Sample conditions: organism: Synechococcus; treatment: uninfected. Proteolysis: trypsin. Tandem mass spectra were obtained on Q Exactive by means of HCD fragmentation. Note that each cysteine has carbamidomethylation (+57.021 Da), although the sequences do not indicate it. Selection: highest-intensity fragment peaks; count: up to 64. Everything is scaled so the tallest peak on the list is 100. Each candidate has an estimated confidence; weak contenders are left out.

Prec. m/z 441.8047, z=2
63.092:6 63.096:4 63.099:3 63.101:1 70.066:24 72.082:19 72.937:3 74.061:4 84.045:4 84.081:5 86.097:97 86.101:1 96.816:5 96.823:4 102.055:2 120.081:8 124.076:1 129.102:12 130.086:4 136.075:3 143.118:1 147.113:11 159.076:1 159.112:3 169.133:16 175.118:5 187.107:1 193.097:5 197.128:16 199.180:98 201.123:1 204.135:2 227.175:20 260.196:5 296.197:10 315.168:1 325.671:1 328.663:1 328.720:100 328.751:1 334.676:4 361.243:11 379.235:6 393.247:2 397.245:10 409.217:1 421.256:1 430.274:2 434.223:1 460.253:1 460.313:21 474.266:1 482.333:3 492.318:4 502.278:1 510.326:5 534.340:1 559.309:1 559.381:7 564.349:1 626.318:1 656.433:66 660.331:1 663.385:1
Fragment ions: 147.113 is y1 +K; 260.196 is y2 +L; 361.243 is y3 +T; 460.313 is y4 +V; 559.381 is y5 +V; 656.433 is y6 +P; 328.720 is y6²⁺; 227.175 is b2 +LI; 129.102 is y1-H2O; 130.086 is y1-NH3; 199.180 is a2; 169.133 is internal PV-CO; 197.128 is internal PV; 201.123 is internal VT; 296.197 is internal PVV; 397.245 is internal PVVT; 510.326 is internal PVVTL; 70.066 is Imm-P; 72.082 is Imm-V; 74.061 is Imm-T; 84.081 is Imm-K-NH3; 86.097 is Imm-L/I
Candidate sequences:
- LIPVVTLK [99%]
Mods: none
Monoisotopic mass: 881.5950 Da
Mass error: -0.2 ppm
Bond coverage: 6 of 7
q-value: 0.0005
Order not fixed by the main ion series: none